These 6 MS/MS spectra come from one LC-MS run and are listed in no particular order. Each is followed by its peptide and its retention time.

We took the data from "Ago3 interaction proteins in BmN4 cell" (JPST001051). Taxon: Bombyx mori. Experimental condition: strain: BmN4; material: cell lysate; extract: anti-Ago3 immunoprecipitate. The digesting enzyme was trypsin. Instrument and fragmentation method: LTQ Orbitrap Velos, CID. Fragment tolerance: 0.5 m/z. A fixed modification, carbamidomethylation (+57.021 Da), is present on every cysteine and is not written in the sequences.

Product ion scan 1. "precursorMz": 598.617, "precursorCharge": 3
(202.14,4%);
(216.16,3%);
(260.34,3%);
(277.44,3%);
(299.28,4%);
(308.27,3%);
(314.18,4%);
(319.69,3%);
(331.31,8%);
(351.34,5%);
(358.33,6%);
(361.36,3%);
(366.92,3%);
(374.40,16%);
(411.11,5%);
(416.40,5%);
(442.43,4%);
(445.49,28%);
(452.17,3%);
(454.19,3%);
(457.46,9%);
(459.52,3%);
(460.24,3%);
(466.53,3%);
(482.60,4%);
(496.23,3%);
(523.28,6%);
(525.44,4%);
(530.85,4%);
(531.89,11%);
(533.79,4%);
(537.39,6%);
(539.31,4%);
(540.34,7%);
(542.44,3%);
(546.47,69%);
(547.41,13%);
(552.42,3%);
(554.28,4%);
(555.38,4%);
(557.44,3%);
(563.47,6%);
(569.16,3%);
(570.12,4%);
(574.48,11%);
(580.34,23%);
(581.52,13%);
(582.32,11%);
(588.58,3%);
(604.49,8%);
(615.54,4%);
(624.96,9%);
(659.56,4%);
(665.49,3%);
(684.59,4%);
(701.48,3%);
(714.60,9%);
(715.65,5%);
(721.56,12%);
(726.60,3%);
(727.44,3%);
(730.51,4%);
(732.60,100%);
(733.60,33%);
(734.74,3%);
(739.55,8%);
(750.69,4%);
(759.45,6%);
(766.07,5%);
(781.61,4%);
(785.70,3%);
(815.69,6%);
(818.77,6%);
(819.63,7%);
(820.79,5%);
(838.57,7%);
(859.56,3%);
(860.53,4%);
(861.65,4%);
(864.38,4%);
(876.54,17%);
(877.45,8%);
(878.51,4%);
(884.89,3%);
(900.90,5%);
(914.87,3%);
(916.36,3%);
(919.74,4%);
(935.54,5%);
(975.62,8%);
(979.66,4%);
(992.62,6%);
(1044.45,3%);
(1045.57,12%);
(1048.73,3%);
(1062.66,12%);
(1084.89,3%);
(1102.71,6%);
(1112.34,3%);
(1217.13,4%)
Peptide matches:
#1 SNEKEACGWWTANIK (firm, 99%)
What each peak is:
* 732.60 = y6
* 546.47 = y5
* 733.60 = y6 13C
* 445.49 = y4
* 876.54 = b8
* 374.40 = y3
* 547.41 = y5 13C
* 1045.57 = b9-NH3
* 1062.66 = b9
* 531.89 = b9^2+ or y13^3+
* 624.96 = b10^2+
* 714.60 = y6-H2O
* 877.45 = b8 13C
* 331.31 = b3
* 975.62 = y8
* 260.34 = y2
Recorded at 15.2 min

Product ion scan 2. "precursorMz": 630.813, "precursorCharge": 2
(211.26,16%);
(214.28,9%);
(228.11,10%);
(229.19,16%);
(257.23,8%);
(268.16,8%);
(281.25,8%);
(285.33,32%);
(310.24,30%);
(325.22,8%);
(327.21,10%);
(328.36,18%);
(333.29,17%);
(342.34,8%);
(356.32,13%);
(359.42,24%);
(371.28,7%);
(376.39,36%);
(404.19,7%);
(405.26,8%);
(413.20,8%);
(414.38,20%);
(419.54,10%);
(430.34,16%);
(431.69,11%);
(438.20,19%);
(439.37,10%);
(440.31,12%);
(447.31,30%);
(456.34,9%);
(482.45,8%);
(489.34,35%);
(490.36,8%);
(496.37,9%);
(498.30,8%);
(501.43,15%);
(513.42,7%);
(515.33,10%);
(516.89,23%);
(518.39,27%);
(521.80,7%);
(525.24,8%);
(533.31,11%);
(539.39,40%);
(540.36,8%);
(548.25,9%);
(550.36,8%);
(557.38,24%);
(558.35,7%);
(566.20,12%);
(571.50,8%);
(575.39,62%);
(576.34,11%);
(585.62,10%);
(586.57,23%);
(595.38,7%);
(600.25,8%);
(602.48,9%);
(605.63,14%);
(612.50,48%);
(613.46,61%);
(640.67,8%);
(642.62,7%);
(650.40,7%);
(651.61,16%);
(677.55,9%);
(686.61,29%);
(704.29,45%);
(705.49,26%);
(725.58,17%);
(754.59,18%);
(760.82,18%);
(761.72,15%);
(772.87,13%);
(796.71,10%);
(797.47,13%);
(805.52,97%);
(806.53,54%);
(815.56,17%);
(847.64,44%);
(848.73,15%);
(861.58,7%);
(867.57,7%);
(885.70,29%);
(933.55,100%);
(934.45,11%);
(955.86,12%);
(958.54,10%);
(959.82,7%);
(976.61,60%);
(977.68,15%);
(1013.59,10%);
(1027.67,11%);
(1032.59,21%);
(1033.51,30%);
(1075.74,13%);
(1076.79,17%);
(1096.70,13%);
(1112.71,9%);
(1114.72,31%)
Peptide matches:
#1 EVVQTEGANWK (good, 90%)
What each peak is:
* 933.55 = y8
* 805.52 = y7
* 575.39 = y5
* 806.53 = y7 13C
* 704.29 = y6
* 539.39 = b5-H2O
* 1114.72 = b10
* 447.31 = y3
* 310.24 = b3-H2O
* 518.39 = y4
* 557.38 = b5
* 516.89 = y9^2+
* 1032.59 = y9
* 328.36 = b3
* 333.29 = y2
* 430.34 = y3-NH3
* 211.26 = b2-H2O
* 229.19 = b2
* 797.47 = b8-NH3
* 1096.70 = b10-H2O
* 576.34 = y5 13C
* 934.45 = y8 13C
* 456.34 = b4
Recorded at 11.0 min

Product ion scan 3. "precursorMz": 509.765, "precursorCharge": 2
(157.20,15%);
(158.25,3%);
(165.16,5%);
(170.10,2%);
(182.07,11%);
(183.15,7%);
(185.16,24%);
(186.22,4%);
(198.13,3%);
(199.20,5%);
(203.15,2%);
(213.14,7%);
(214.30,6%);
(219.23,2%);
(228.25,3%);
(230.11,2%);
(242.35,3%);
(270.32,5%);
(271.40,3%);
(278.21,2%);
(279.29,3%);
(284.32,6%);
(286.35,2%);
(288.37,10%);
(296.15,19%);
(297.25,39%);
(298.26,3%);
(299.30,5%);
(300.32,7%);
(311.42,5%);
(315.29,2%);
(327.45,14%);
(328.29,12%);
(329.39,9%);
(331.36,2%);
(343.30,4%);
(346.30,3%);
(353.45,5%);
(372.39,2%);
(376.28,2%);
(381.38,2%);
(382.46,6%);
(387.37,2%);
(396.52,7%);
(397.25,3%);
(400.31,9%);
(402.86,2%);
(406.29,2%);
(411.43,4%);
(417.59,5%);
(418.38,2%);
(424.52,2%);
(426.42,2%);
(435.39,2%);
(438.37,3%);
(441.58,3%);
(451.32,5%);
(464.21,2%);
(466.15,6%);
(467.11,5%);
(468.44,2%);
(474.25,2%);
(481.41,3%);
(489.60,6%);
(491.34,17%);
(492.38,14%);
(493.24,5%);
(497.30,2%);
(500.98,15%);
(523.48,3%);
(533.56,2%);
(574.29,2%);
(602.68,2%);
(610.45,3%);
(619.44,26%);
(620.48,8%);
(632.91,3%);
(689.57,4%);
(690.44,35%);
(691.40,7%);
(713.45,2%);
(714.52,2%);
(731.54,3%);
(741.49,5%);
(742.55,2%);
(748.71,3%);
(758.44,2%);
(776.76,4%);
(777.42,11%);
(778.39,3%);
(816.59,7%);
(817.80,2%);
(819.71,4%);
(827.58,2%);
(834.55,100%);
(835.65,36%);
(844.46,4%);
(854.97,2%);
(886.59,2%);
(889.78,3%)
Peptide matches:
#1 ALGSADSELR (firm, 99%)
What each peak is:
* 834.55 = y8
* 835.65 = y8 13C
* 690.44 = y6
* 619.44 = y5
* 185.16 = b2
* 500.98 = p-H2O^2+
* 157.20 = a2 or y1-H2O
* 777.42 = y7
* 288.37 = y2
* 400.31 = b5
* 620.48 = y5 13C
* 691.40 = y6 13C
* 844.46 = b9
* 731.54 = b8
* 242.35 = b3
* 778.39 = y7 13C
* 497.30 = b6-H2O
* 713.45 = b8-H2O
Recorded at 10.0 min

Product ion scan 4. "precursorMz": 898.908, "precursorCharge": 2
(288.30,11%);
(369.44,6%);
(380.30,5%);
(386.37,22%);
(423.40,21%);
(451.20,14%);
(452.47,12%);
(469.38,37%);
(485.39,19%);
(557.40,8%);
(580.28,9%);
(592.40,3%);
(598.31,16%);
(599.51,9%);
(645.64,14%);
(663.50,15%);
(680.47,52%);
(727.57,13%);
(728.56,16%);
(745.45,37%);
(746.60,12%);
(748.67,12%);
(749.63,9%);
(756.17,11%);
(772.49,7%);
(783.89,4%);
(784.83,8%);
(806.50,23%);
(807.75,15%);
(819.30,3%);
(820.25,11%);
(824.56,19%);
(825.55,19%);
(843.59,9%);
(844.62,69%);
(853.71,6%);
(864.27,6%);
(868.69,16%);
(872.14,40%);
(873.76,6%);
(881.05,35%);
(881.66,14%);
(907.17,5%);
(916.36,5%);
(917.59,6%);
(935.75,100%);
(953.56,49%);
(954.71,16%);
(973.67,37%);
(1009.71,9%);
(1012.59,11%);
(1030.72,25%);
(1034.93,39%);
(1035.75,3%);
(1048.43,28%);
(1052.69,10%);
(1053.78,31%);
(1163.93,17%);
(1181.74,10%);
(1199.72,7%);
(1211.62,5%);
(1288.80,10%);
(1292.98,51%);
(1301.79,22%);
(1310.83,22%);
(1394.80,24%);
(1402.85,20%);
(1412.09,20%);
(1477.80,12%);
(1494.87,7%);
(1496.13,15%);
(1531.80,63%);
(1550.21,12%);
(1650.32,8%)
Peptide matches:
#1 (ac)-AGNTTEEVEGSTTTETK (firm, 99%)
What each peak is:
* 844.62 = b8
* 1531.80 = b15-H2O
* 680.47 = y6
* 953.56 = y9
* 469.38 = b5-H2O
* 745.45 = b7
* 973.67 = b9
* 1030.72 = b10
* 1394.80 = y13-NH3
* 806.50 = y8-H2O
* 1310.83 = y12
* 1301.79 = b13-H2O
* 386.37 = b4
* 1402.85 = b14-H2O
* 824.56 = y8
* 728.56 = b7-NH3
* 598.31 = b6-H2O
* 954.71 = y9 13C
* 663.50 = y6-NH3
* 727.57 = b7-H2O
* 746.60 = b7 13C
* 1012.59 = b10-H2O
* 1181.74 = y11
* 1052.69 = y10
* 1494.87 = y14-H2O
* 369.44 = b4-NH3
Recorded at 9.1 min

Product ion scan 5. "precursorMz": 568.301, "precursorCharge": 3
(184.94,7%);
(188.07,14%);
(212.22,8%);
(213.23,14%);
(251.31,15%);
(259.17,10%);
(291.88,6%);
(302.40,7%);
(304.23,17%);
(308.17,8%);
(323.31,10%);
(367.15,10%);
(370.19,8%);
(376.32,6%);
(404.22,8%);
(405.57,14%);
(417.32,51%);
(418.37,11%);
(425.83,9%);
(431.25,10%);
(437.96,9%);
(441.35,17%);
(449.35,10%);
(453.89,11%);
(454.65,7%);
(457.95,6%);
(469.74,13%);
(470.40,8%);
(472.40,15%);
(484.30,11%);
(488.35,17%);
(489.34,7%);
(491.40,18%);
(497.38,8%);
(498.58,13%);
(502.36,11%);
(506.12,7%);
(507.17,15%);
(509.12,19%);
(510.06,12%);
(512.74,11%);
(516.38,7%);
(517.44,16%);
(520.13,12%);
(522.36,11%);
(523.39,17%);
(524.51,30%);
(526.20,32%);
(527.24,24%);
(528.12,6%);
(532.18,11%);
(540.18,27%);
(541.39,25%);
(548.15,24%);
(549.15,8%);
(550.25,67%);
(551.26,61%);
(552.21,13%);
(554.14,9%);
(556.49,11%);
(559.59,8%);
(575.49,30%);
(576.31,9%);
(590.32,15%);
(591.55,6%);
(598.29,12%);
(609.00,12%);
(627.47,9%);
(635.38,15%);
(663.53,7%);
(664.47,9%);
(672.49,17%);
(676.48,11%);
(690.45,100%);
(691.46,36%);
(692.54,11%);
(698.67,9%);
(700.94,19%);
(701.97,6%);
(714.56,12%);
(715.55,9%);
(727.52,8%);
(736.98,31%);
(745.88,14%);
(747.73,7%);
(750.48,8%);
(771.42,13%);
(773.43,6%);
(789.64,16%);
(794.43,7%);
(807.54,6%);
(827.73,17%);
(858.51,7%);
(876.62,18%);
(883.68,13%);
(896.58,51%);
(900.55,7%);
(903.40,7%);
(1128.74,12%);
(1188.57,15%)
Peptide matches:
#1 VLLDADSLSVDSAIER (firm, 99%)
What each peak is:
* 690.45 = y6
* 896.58 = b9-H2O
* 417.32 = y3
* 691.46 = y6 13C
* 736.98 = y14-H2O^2+
* 575.49 = y5
* 876.62 = y8
* 441.35 = b4
* 304.23 = y2
* 488.35 = y4
* 789.64 = y7
* 745.88 = y14^2+
* 213.23 = b2
* 714.56 = b7
* 1128.74 = b11
* 418.37 = y3 13C
* 576.31 = y5 13C
* 627.47 = b6
* 470.40 = y4-H2O
* 489.34 = y4 13C
* 858.51 = y8-H2O
* 457.95 = b9^2+
Recorded at 16.5 min

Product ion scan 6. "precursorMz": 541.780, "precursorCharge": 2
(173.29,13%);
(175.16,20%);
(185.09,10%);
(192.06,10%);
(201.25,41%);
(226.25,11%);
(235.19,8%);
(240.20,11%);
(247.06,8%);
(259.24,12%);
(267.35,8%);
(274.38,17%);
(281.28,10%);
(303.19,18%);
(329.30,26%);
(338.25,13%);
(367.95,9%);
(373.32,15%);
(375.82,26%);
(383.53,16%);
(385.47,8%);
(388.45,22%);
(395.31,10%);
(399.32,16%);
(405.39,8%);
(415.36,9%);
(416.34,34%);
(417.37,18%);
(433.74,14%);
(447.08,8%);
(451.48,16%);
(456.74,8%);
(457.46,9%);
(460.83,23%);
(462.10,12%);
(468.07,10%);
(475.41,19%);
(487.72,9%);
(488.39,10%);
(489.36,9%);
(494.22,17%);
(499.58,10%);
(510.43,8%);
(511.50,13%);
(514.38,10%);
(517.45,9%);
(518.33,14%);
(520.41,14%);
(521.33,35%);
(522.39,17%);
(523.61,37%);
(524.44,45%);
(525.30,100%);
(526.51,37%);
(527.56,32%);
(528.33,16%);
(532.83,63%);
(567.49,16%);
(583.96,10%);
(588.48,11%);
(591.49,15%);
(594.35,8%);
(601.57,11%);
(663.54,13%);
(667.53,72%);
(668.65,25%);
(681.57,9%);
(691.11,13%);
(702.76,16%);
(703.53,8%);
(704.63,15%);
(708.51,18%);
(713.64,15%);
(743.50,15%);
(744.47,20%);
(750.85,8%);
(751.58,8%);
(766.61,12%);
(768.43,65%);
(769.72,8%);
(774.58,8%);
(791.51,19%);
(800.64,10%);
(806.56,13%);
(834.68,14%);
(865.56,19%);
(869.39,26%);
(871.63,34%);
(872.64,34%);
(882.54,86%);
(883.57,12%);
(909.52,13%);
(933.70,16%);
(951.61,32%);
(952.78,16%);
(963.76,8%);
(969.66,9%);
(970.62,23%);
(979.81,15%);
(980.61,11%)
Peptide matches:
#1 ISNTEYTVR (firm, 99%)
What each peak is:
* 882.54 = y7
* 667.53 = y5
* 768.43 = y6
* 532.83 = p-H2O^2+
* 201.25 = b2
* 416.34 = b4
* 668.65 = y5 13C
* 175.16 = y1
* 708.51 = b6
* 274.38 = y2
* 399.32 = b4-NH3
* 520.41 = y4-H2O
* 173.29 = a2
* 883.57 = y7 13C
* 969.66 = y8
Recorded at 9.5 min